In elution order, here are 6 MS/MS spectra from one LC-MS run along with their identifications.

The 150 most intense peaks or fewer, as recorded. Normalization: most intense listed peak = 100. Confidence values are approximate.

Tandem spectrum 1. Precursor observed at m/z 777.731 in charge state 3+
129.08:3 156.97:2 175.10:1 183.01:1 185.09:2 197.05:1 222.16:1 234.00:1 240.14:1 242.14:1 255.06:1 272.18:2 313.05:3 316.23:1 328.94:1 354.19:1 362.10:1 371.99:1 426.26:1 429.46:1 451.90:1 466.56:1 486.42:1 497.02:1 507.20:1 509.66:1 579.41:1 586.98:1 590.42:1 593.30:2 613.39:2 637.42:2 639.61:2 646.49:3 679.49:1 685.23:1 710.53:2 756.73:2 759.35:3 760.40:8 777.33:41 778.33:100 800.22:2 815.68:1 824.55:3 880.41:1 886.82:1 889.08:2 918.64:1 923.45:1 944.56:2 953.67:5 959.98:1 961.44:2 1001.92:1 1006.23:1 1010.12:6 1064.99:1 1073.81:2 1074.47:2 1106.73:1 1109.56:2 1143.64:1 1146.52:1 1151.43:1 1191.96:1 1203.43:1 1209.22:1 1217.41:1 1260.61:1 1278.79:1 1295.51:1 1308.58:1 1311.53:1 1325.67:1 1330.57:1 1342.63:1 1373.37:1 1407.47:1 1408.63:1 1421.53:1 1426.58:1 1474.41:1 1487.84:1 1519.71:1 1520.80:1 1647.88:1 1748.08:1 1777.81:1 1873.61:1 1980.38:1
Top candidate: IAQLEEQLDTETKERQNASK
Assignment confidence: 0.90
Lower-ranked matches: nothing close
Peak annotations: y(13)++ (760.40) | y(17)++ (1010.12) | y(16)++ (953.67) | y(11)++ (646.49) | y(1)-H2O+ (129.08) | b(3)+ (313.05) | y(14)++ (824.55) | y(15)++ (889.08) | y(16)-H2O++ (944.56) | b(2)+ (185.09) | y(19)++ (1109.56) | y(18)++ (1074.47) | y(15)+++ (593.30) | y(11)-H2O++ (637.42) | b(4)+ (426.26) | y(2)+ (234.00) | y(18)-H2O++ (1064.99) | y(13)+ (1519.71) | y(13)+ iso1 (1520.80) | y(14)+ (1647.88)

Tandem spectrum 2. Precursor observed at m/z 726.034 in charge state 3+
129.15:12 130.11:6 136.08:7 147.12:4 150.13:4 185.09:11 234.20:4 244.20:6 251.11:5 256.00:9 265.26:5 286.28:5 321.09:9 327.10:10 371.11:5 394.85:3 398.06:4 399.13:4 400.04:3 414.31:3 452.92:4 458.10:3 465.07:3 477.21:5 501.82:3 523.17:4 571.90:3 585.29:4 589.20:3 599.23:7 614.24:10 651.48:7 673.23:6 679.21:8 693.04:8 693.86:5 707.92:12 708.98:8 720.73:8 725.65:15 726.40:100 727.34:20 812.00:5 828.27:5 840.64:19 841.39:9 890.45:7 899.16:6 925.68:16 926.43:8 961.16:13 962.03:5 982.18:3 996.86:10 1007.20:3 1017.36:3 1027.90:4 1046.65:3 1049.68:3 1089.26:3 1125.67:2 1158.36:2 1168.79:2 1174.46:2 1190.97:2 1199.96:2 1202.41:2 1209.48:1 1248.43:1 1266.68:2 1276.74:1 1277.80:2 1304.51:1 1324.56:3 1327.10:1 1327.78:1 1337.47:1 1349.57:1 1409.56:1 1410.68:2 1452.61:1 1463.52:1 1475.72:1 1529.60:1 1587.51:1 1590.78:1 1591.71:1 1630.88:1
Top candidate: (ac)-AAAAAVGGRPTYYGNEGGRAPK
Assignment confidence: 0.99
Lower-ranked matches: nothing close
Peak annotations: y(16)++ (840.64) | y(18)++ (925.68) | y(19)++ (961.16) | b(2)+ (185.09) | y(20)++ (996.86) | b(4)+ (327.10) | b(3)+ (256.00) | imm(Y) (136.08) | y(2)+ (244.20) | y(15)++ (812.00) | y(8)+ (828.27) | y(1)+ (147.12) | b(5)+ (398.06) | y(6)+ (585.29) | y(13)+ (1409.56) | b(16)+ (1591.71) | b(17)-H2O+ (1630.88)

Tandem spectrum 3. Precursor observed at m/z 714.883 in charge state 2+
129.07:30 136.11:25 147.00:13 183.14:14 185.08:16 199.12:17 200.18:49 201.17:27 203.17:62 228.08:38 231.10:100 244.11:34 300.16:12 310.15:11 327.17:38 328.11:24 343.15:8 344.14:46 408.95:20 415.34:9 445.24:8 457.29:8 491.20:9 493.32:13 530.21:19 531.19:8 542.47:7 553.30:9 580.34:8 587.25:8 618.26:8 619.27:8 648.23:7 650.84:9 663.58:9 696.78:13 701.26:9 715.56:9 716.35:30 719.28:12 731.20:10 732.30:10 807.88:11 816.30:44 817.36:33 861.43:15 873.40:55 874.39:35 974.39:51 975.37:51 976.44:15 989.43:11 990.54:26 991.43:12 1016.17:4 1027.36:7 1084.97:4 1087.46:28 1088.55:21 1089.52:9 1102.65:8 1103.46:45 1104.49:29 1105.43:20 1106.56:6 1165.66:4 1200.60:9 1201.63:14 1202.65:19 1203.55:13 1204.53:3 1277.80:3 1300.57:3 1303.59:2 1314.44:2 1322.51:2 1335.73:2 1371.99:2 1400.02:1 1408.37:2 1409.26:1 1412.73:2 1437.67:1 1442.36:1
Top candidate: NLVLEEISESAPK
Assignment confidence: 0.90
Lower-ranked matches: nothing close
Peak annotations: a(2)+ (200.18) | b(3)+ (327.17) | b(2)+ (228.08) | y(2)+ (244.11) | y(1)-H2O+ (129.07) | y(11)+ (1201.63) | y(1)+ (147.00) | y(9)+ (989.43) | b(3)-NH3+ (310.15) | y(7)+ (731.20) | y(6)+ (618.26) | y(10)+ (1102.65) | b(9)+ (1027.36) | y(12)+ (1314.44)

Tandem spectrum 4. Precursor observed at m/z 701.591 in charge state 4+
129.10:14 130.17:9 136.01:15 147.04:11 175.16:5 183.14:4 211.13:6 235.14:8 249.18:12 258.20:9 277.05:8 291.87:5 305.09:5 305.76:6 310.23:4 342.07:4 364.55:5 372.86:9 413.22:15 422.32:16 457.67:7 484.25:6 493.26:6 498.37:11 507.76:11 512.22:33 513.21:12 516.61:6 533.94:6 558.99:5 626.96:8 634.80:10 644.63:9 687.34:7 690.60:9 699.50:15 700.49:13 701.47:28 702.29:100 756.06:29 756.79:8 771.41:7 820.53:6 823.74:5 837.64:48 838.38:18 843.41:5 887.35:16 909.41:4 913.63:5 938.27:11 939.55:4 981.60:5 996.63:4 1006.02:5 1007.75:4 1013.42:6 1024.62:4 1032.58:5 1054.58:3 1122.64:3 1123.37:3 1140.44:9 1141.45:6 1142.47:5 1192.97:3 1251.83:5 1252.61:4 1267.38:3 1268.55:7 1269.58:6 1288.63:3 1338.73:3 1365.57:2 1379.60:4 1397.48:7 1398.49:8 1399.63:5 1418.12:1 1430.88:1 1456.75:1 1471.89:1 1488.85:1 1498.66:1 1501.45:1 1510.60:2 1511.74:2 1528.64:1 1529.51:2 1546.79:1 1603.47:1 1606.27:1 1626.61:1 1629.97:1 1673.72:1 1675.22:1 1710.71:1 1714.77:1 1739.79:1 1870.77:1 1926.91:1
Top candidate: GFHAVPFSSTVYIEQSDFREVMEK
Assignment confidence: 0.99
Lower-ranked matches: nothing close
Peak annotations: y(13)++ (837.64) | b(5)+ (512.22) | y(12)++ (756.06) | y(14)++ (887.35) | b(8)++ (422.32) | y(11)++ (699.50) | imm(Y) (136.01) | b(4)+ (413.22) | y(1)-H2O+ (129.10) | b(5)+ iso1 (513.21) | y(7)+ (938.27) | y(1)+ (147.04) | y(10)++ (634.80) | y(9)+ (1140.44) | y(10)+ (1268.55) | y(11)+ (1397.48) | y(10)+ iso1 (1269.58) | b(10)-H2O+ (1013.42) | a(5)+ (484.25) | b(10)++ (516.61) | y(9)+ iso1 (1141.45) | b(8)+ (843.41) | b(6)++ (305.09) | y(11)-H2O+ (1379.60) | b(3)+ (342.07) | y(17)++ (1024.62) | y(9)-NH3+ (1123.37) | y(9)-H2O+ (1122.64) | y(12)+ iso1 (1511.74) | y(12)+ (1510.60) | y(13)+ (1673.72)

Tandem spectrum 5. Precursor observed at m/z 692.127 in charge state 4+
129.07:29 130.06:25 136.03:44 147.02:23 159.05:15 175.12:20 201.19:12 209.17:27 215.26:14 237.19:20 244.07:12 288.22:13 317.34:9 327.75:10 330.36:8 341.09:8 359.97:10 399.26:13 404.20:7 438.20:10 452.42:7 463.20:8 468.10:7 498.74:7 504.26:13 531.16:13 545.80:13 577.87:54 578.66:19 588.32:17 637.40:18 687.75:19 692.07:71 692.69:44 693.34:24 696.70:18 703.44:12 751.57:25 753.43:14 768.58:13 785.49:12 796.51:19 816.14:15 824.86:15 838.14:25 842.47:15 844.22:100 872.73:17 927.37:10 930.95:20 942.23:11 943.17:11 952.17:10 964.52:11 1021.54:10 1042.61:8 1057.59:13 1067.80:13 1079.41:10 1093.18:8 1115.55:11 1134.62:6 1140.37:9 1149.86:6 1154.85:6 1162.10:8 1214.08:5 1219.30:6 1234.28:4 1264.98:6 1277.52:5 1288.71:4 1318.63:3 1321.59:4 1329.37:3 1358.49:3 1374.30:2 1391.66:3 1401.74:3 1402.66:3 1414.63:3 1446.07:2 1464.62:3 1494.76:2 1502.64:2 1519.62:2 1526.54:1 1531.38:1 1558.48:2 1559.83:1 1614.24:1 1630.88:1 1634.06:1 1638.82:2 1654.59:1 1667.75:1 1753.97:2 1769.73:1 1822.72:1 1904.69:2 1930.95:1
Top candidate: HVPRAVFVDLEQTVIGEIRNGPYR
Assignment confidence: 0.99
Lower-ranked matches: nothing close
Peak annotations: b(15)-H2O++ or y(22)+++ (844.22) | imm(Y) (136.03) | a(2)+ (209.17) | y(16)++ (930.95) | b(2)+ (237.19) | y(1)+ (175.12) | b(14)++ (796.51) | b(12)++ (696.70) | y(11)++ (637.40) | b(16)-H2O++ or y(15)++ (872.73) | b(9)+ (1021.54) | y(7)++ (438.20) | b(7)++ (404.20) | y(22)++ (1264.98) | b(10)+ (1134.62) | b(12)+ (1391.66)

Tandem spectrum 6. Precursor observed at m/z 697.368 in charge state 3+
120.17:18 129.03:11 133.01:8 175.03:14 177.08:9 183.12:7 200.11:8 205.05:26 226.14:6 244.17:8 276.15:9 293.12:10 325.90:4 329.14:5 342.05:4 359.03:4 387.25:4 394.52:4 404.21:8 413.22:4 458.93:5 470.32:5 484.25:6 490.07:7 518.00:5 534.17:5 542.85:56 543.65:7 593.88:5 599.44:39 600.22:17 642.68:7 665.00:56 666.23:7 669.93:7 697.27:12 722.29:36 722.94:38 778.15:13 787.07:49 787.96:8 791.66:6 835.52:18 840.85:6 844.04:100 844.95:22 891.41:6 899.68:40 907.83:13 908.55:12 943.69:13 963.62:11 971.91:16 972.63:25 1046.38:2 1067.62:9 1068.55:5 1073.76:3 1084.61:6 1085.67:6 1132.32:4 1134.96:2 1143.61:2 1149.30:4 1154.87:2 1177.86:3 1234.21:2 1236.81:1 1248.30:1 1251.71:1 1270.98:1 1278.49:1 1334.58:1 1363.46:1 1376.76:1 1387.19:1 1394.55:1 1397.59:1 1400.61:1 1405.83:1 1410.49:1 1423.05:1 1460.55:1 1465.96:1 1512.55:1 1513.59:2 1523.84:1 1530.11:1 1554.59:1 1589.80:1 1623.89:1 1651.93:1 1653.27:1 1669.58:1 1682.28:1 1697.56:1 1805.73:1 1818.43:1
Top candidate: FGAQNEDMLPSIMVLLRR
Assignment confidence: 0.99
Lower-ranked matches: nothing close
Peak annotations: y(14)++ (844.04) | y(11)++ (665.00) | y(9)++ (542.85) | y(13)++ (787.07) | y(10)++ (599.44) | y(12)++ (722.29) | b(2)+ (205.05) | imm(F) (120.17) | y(17)++ (971.91) | y(1)+ (175.03) | y(15)++ (907.83) | y(13)-H2O++ (778.15) | y(16)++ (943.69) | b(3)+ (276.15) | a(2)+ (177.08) | y(9)-NH3+ (1067.62) | b(4)+ (404.21) | y(9)+ (1084.61) | b(5)+ (518.00) | y(9)-NH3+ iso1 (1068.55) | b(4)-NH3+ (387.25)

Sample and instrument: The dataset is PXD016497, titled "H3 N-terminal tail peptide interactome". Source organism: Xenopus laevis. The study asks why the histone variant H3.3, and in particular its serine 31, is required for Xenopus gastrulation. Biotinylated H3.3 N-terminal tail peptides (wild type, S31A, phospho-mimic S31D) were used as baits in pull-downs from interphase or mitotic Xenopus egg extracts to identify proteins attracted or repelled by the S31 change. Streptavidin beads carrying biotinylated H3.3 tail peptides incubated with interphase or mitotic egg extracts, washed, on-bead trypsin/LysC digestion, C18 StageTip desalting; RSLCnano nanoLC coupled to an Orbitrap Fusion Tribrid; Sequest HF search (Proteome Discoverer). The sample: material: egg extract; extract: biotinylated H3.3 N-terminal tail peptide pull-down, streptavidin beads. Digest: trypsin. How were the ions fragmented? By HCD. The fragment scans are low resolution (about ±0.5 m/z).